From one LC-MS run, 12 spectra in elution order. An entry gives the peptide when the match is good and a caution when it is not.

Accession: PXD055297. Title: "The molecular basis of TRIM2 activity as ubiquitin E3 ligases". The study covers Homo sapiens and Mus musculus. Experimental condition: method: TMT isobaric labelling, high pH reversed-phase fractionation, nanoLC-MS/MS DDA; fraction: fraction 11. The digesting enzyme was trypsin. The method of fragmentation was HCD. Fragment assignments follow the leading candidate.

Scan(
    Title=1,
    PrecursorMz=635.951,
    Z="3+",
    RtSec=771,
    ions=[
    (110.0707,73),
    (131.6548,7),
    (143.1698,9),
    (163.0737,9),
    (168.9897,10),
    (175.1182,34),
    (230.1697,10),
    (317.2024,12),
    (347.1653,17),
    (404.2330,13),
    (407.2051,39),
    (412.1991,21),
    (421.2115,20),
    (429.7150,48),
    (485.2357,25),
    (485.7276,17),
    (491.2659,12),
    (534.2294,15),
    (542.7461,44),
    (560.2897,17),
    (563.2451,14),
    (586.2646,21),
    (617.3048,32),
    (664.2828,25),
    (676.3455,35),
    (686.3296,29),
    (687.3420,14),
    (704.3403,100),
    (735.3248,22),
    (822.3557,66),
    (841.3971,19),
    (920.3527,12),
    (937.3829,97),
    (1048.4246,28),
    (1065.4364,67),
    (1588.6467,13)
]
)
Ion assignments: 110.0707 is imm H; 175.1182 is y1; 230.1697 is intact tag; 317.2024 is b1; 347.1653 is y3; 404.2330 is b2; 412.1991 is b7-18^2; 421.2115 is b7^2; 485.2357 is b8^2; 491.2659 is b3; 534.2294 is b9-17^2; 542.7461 is b9^2; 560.2897 is b4; 563.2451 is y5; 586.2646 is b10^2; 617.3048 is b5; 664.2828 is y6; 676.3455 is a6; 686.3296 is b6-18; 704.3403 is b6; 735.3248 is y7; 822.3557 is y8; 841.3971 is b7; 920.3527 is y9-17; 937.3829 is y9; 1048.4246 is y10-17; 1065.4364 is y10
Rank 1: [TMT6plex]-SSSS[Dehydrated]GSHQDSATSEGDR [60%] or [TMT6plex]-SSSSGS[Dehydrated]HQDSATSEGDR [25%]
Localization is not certain.
Species: Mus musculus
Observed mass: 1904.831 Da

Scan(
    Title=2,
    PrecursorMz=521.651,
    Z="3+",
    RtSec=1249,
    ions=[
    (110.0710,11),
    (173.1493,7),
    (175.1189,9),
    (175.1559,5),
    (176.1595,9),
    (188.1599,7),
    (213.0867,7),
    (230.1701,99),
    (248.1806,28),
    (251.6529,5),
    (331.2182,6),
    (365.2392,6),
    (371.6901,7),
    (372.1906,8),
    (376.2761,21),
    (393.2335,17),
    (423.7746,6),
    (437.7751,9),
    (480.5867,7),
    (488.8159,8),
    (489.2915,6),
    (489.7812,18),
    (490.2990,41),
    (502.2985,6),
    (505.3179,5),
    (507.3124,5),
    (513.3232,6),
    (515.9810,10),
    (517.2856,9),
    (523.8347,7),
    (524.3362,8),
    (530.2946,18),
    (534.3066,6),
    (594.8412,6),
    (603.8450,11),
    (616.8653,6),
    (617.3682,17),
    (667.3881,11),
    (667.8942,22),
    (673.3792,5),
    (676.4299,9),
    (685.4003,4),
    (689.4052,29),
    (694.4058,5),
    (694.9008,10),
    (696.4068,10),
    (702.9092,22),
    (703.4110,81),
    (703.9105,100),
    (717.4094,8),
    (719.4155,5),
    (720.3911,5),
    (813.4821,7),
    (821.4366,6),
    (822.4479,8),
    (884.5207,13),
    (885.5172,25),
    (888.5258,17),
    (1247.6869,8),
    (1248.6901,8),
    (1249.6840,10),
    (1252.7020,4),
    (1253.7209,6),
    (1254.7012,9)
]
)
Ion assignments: 230.1701 is intact tag; 331.2182 is b1; 376.2761 is y1; 437.7751 is b4^2; 489.2915 is a3; 505.3179 is y2; 515.9810 is precursor-17^3; 517.2856 is b3; 523.8347 is y5^2; 524.3362 is y5^2+i; 616.8653 is y7^2; 689.4052 is y4
Rank 1: [TMT6plex]-TGEK[TMT6plex]PSEK[TMT6plex] [70%]
Observed mass: 1561.931 Da

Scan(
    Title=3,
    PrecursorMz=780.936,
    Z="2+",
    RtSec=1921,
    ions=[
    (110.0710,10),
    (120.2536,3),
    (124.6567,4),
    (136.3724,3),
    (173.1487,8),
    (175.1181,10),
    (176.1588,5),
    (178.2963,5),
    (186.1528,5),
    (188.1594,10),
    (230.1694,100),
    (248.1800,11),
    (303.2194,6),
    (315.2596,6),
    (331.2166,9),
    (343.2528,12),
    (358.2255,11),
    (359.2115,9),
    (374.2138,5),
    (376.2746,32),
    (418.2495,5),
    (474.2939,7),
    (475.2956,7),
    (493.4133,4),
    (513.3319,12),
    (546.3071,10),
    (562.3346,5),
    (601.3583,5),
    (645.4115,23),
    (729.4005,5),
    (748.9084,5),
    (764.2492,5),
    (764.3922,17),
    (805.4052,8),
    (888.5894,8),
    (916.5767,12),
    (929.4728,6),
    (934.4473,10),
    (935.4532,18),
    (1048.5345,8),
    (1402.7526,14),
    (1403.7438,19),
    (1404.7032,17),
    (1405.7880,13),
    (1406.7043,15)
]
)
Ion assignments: 110.0710 is imm H; 230.1694 is intact tag; 303.2194 is a1; 331.2166 is b1; 376.2746 is y1; 418.2495 is b2; 513.3319 is y2; 546.3071 is b3; 805.4052 is b5; 934.4473 is b6; 935.4532 is b6+i
Rank 1: [TMT6plex]-TSQMQELHK[TMT6plex] selected as M+1 [99%]
Share of listed intensity explained: 42%
Backbone bonds with an ion: 7 of 8
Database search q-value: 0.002
Observed mass: 1559.857 Da (M+1 peak)

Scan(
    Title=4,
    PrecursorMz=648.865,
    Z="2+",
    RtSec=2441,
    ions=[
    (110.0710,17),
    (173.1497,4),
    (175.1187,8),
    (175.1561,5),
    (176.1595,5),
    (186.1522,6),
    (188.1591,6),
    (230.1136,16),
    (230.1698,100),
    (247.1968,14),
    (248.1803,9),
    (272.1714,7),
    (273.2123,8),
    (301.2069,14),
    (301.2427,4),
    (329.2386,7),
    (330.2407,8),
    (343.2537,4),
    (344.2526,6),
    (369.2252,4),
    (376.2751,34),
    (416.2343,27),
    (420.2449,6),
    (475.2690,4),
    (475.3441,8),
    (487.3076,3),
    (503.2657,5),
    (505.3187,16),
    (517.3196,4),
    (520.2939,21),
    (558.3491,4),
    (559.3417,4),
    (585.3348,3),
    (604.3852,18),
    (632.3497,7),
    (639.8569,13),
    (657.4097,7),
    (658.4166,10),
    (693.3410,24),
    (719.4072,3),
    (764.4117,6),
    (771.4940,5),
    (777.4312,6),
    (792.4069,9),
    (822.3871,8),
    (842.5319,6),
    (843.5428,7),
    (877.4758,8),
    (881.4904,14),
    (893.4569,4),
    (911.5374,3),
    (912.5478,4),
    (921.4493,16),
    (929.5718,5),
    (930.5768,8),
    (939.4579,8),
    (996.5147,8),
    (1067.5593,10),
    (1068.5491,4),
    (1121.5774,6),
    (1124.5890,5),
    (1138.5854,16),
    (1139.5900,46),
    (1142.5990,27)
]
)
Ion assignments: 230.1698 is intact tag; 273.2123 is a1; 301.2069 is b1; 376.2751 is y1; 416.2343 is b2; 475.2690 is a3; 487.3076 is y2-18; 503.2657 is b3; 505.3187 is y2; 604.3852 is y3; 639.8569 is precursor-18^2; 693.3410 is b4; 764.4117 is a5; 777.4312 is y4-17; 792.4069 is b5; 881.4904 is y5; 893.4569 is a6; 921.4493 is b6; 996.5147 is y6
Rank 1: [TMT6plex]-ADSW[Trp->Kynurenin]VEK[TMT6plex] [90%]
Share of listed intensity explained: 46%
Backbone bonds with an ion: 6 of 6
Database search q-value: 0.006
Observed mass: 1295.715 Da

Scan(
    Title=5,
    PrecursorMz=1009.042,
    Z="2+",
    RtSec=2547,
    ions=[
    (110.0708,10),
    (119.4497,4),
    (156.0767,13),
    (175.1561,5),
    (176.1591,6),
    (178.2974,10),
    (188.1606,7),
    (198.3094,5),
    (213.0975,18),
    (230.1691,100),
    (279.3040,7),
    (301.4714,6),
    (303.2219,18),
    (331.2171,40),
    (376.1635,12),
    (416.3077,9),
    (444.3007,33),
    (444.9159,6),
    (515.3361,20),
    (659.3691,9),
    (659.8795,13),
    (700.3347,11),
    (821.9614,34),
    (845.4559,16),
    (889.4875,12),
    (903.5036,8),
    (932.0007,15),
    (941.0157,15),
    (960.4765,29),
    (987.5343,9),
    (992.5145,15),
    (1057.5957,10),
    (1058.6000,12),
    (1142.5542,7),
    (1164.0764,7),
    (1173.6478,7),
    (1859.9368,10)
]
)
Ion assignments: 110.0708 is imm H; 156.0767 is y1; 213.0975 is y2; 230.1691 is intact tag; 303.2219 is a1; 331.2171 is b1; 376.1635 is y3; 416.3077 is a2; 444.3007 is b2; 515.3361 is b3; 659.3691 is b8^2; 700.3347 is y6; 845.4559 is b6; 960.4765 is b7; 1057.5957 is y7; 1058.6000 is y7+i
Rank 1: [TMT6plex]-TLASQDDK[TMT6plex]PLNYGH [99%]
Share of listed intensity explained: 63%
Backbone bonds with an ion: 9 of 13
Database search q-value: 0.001
Species: Mus musculus
Observed mass: 2016.069 Da

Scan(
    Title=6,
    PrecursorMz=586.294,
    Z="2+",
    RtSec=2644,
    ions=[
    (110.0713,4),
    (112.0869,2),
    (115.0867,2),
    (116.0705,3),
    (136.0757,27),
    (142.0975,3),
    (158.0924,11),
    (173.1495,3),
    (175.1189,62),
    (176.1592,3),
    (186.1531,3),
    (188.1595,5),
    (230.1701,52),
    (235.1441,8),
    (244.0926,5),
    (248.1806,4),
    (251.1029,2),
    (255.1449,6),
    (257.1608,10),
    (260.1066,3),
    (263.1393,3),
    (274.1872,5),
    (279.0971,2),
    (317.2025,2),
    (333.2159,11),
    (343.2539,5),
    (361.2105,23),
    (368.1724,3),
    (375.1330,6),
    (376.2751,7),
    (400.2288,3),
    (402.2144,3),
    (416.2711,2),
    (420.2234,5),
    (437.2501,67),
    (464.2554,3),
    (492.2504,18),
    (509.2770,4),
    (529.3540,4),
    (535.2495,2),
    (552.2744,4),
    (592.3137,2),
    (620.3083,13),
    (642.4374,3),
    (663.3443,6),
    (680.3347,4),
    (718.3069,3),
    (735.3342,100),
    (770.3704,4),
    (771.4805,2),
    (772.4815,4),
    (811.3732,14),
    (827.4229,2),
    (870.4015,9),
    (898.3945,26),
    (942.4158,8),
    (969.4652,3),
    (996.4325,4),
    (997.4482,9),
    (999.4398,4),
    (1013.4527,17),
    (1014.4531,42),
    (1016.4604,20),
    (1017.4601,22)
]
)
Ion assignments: 112.0869 is imm R-17; 136.0757 is imm Y; 158.0924 is y1-17; 175.1189 is y1; 230.1701 is intact tag; 235.1441 is YV-28 internal; 244.0926 is QD internal; 251.1029 is DY-28 internal; 257.1608 is y2-17; 260.1066 is MQ internal; 263.1393 is YV internal; 274.1872 is y2; 279.0971 is DY internal; 333.2159 is a1; 361.2105 is b1; 375.1330 is MQD internal; 420.2234 is y3-17; 437.2501 is y3; 464.2554 is a2; 492.2504 is b2; 535.2495 is y4-17; 552.2744 is y4; 592.3137 is a3; 620.3083 is b3; 680.3347 is y5; 718.3069 is b4-17; 735.3342 is b4; 811.3732 is y6; 870.4015 is a5; 898.3945 is b5
Rank 1: [TMT6plex]-MMQDYVR [99%]
Share of listed intensity explained: 70%
Backbone bonds with an ion: 6 of 6
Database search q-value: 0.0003
Observed mass: 1170.573 Da

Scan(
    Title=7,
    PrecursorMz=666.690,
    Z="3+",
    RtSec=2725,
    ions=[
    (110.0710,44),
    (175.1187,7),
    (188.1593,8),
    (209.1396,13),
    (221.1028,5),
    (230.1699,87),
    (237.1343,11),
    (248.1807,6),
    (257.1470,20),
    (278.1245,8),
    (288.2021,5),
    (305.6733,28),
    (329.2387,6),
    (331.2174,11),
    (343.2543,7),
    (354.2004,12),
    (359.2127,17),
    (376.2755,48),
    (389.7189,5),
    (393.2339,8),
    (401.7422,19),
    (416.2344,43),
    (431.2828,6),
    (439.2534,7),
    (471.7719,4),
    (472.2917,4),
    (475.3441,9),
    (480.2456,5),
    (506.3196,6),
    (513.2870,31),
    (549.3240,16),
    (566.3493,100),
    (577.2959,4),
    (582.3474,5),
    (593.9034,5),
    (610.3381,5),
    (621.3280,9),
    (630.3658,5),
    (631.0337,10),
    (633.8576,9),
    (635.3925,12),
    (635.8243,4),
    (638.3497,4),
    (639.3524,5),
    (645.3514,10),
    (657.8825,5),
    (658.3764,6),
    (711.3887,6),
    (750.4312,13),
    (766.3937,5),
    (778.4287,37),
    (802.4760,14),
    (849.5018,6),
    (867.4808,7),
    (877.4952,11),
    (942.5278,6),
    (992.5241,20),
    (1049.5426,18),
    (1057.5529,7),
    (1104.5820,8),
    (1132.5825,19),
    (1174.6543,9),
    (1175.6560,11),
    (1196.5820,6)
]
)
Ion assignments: 110.0710 is imm H; 209.1396 is HV-28 internal; 230.1699 is intact tag; 237.1343 is HV internal; 331.2174 is a1; 359.2127 is b1; 376.2755 is y1; 401.7422 is y4^2; 416.2344 is b2; 480.2456 is PPAVD internal; 513.2870 is b3; 549.3240 is y2-17; 566.3493 is y2; 577.2959 is PPPAVD internal; 582.3474 is a4; 610.3381 is b4; 645.3514 is precursor-64^3; 750.4312 is a6; 778.4287 is b6; 802.4760 is y4; 849.5018 is a7; 877.4952 is b7; 992.5241 is b8; 1049.5426 is b9; 1132.5825 is b10-64; 1196.5820 is b10
Rank 1: [TMT6plex]-EGPPPAVDGM[Oxidation]HVW[Trp->Kynurenin]K[TMT6plex] [90%]
Share of listed intensity explained: 67%
Backbone bonds with an ion: 11 of 13
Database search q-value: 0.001
Species: Mus musculus
Observed mass: 1997.048 Da

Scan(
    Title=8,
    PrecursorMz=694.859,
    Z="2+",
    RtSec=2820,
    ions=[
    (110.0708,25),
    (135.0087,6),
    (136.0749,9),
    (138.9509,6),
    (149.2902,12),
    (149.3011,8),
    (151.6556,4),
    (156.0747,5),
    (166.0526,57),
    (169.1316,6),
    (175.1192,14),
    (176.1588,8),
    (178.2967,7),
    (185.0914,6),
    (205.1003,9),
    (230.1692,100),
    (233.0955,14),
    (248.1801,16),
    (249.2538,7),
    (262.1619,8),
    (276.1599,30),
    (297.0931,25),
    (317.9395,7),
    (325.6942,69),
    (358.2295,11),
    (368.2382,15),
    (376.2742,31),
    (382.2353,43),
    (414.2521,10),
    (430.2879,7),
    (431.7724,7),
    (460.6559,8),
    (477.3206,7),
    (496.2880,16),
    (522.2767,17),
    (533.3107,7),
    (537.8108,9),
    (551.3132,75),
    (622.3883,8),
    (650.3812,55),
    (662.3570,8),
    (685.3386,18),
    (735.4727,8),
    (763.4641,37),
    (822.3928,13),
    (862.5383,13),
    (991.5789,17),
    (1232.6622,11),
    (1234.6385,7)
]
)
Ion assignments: 110.0708 is imm H; 166.0526 is y1; 230.1692 is intact tag; 233.0955 is y2-64; 297.0931 is y2; 382.2353 is b5^2; 414.2521 is b2; 431.7724 is b6^2; 496.2880 is b7^2; 537.8108 is b8-18^2; 551.3132 is b3; 622.3883 is a4; 650.3812 is b4; 735.4727 is a5; 763.4641 is b5; 862.5383 is b6; 991.5789 is b7
Rank 1: [TMT6plex]-PSHVIVETMM[Oxidation] [75%] or [TMT6plex]-PSHVIVETM[Oxidation]M [20%]
Localization is not certain.
Species: Mus musculus
Observed mass: 1387.703 Da

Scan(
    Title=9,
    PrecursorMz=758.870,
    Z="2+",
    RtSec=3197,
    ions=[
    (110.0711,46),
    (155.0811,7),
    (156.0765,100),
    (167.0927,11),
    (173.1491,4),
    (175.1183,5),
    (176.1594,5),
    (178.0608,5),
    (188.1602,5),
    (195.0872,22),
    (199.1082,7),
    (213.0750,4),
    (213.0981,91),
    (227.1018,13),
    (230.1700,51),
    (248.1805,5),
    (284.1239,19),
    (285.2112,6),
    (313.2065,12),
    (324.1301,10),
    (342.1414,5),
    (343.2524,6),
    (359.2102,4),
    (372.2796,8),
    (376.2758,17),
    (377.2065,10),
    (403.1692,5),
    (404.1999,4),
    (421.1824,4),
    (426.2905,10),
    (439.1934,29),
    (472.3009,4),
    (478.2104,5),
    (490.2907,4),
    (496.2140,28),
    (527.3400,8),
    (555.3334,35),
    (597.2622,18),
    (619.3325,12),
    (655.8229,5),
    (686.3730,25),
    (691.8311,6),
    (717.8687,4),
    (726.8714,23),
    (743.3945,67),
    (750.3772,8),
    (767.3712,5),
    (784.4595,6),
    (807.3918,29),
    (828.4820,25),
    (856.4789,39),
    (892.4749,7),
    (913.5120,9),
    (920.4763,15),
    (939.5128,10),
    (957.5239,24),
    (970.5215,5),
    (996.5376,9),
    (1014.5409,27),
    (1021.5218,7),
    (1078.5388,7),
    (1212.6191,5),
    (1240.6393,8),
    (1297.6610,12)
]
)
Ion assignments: 110.0711 is imm H; 155.0811 is GP internal; 156.0765 is y1; 195.0872 is y2-18; 199.1082 is PE-28 internal; 213.0981 is y2; 227.1018 is PE internal; 230.1700 is intact tag; 284.1239 is GPE internal; 324.1301 is y3-18; 342.1414 is y3; 377.2065 is b1; 421.1824 is y4-18; 426.2905 is b2-64; 439.1934 is y4; 478.2104 is y5-18; 490.2907 is b2; 496.2140 is y5; 555.3334 is b3-64; 597.2622 is y6; 619.3325 is b3; 686.3730 is b4-64; 726.8714 is precursor-64^2; 743.3945 is b5-64; 750.3772 is b4; 767.3712 is y8; 807.3918 is b5; 856.4789 is b6-64; 920.4763 is b6; 957.5239 is b7-64; 1021.5218 is b7; 1078.5388 is b8; 1240.6393 is b10-64; 1297.6610 is b11-64
Rank 1: [TMT6plex]-M[Oxidation]LEMGITGPEGH [99%]
Share of listed intensity explained: 77%
Backbone bonds with an ion: 11 of 11
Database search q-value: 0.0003
Observed mass: 1515.725 Da

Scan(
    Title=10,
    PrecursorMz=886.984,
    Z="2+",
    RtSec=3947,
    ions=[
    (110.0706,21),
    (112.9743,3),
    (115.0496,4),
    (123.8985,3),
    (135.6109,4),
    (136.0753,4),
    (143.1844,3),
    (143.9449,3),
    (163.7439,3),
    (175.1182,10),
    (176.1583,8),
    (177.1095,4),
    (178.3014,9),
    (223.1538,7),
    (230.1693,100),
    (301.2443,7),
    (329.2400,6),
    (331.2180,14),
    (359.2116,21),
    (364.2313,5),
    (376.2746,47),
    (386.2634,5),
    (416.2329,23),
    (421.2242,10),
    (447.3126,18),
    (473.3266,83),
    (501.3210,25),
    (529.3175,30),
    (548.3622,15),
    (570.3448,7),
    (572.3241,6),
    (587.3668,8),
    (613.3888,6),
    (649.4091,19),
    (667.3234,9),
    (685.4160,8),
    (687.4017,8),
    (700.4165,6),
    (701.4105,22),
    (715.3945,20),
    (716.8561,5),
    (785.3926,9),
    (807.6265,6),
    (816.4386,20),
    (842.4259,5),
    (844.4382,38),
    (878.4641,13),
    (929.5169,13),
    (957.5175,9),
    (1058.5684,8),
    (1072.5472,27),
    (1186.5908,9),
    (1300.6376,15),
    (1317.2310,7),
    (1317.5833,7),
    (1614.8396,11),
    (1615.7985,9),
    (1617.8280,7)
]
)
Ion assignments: 230.1693 is intact tag; 331.2180 is a1; 359.2116 is b1; 376.2746 is y1; 416.2329 is b2; 473.3266 is y2; 501.3210 is a3; 529.3175 is b3; 570.3448 is y3-17; 587.3668 is y3; 687.4017 is a4; 701.4105 is y4; 715.3945 is b4; 816.4386 is y5; 844.4382 is b5; 878.4641 is precursor-17^2; 929.5169 is y6; 957.5175 is b6; 1058.5684 is y7; 1072.5472 is b7; 1186.5908 is b8; 1300.6376 is b9
Rank 1: [TMT6plex]-EGLWEIDNNPK[TMT6plex] [99%]
Share of listed intensity explained: 67%
Backbone bonds with an ion: 10 of 10
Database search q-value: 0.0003
Observed mass: 1771.953 Da

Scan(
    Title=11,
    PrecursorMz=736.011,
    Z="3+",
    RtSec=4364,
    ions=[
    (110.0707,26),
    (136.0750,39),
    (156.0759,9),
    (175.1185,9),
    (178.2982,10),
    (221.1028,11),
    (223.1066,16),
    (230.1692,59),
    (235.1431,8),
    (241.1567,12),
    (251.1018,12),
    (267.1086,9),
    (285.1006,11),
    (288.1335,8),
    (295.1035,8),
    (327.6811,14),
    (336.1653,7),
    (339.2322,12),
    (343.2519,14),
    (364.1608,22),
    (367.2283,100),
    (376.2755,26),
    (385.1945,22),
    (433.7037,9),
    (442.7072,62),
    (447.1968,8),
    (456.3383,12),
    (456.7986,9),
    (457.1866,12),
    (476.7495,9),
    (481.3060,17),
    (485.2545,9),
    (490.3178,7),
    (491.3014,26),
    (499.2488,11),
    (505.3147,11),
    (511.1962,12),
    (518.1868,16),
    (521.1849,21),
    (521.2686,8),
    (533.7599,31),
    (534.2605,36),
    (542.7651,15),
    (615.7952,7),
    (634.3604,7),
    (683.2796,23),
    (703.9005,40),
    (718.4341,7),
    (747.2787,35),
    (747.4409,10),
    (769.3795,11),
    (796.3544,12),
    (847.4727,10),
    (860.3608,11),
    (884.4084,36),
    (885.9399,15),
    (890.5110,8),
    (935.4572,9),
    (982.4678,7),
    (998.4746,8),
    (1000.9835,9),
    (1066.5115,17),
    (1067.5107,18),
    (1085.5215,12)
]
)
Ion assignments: 110.0707 is imm H; 136.0750 is imm Y; 223.1066 is SY-28 internal; 230.1692 is intact tag; 251.1018 is SY internal; 267.1086 is EH internal; 285.1006 is HM[Oxidation] internal; 288.1335 is PW[Trp->Kynurenin] internal; 327.6811 is b3^2; 339.2322 is a1; 364.1608 is PEH internal; 367.2283 is b1; 385.1945 is b4^2; 433.7037 is b5-18^2; 442.7072 is b5^2; 457.1866 is y4-64; 499.2488 is b6^2; 511.1962 is PEHM[Oxidation] internal; 518.1868 is PW[Trp->Kynurenin]DD internal; 521.1849 is y4; 533.7599 is b7-18^2; 534.2605 is b7-18^2+i; 542.7651 is b7^2; 683.2796 is y6-64; 747.2787 is y6; 769.3795 is b4; 860.3608 is y7; 884.4084 is b5; 1066.5115 is b7-18; 1067.5107 is b7-18+i
Rank 1: [TMT6plex]-HPW[Trp->Kynurenin]DDISYVLPEHM[Oxidation]SM [75%] or [TMT6plex]-HPW[Trp->Kynurenin]DDISYVLPEHMSM[Oxidation] [10%]
Localization is not certain.
Observed mass: 2205.011 Da

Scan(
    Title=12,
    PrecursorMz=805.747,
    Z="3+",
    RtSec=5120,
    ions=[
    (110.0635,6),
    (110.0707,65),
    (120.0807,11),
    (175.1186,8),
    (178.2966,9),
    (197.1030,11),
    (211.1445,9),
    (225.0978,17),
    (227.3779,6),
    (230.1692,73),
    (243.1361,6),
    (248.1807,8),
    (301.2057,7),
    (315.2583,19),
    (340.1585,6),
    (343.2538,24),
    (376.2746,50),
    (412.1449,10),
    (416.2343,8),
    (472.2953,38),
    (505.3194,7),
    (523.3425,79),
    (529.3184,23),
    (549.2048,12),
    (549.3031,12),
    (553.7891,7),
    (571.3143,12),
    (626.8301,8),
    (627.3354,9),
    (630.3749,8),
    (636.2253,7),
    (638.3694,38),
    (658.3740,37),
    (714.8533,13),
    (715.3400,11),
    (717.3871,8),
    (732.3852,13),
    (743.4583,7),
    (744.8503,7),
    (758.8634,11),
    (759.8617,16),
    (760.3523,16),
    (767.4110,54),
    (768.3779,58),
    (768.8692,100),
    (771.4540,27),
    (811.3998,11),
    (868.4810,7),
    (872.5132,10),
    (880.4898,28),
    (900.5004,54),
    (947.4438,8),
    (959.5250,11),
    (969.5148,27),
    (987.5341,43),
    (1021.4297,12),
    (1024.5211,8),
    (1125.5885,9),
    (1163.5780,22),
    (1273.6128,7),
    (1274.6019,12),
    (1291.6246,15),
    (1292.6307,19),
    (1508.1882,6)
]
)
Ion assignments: 110.0707 is imm H; 120.0807 is imm F; 197.1030 is SH-28 internal; 225.0978 is SH internal; 230.1692 is intact tag; 315.2583 is a1; 343.2538 is b1; 376.2746 is y1; 412.1449 is QDAD[Dehydrated] internal; 472.2953 is b2; 523.3425 is y2; 553.7891 is b7-18^2; 626.8301 is b8^2; 627.3354 is b8^2+i; 630.3749 is a3; 638.3694 is y3; 658.3740 is b3; 714.8533 is y10^2; 743.4583 is a4; 759.8617 is b11-17^2; 767.4110 is y4; 768.3779 is b11^2; 771.4540 is b4; 880.4898 is y5; 900.5004 is b5; 969.5148 is b6-18; 987.5341 is b6; 1163.5780 is y8; 1273.6128 is y9-18; 1274.6019 is y9-17; 1291.6246 is y9; 1292.6307 is y9+i
Rank 1: [TMT6plex]-IEWLESHQDAD[Dehydrated]IEDFK[TMT6plex] [45%] or [TMT6plex]-IEWLESHQD[Dehydrated]ADIEDFK[TMT6plex] [45%]
Localization is not certain.
Observed mass: 2414.219 Da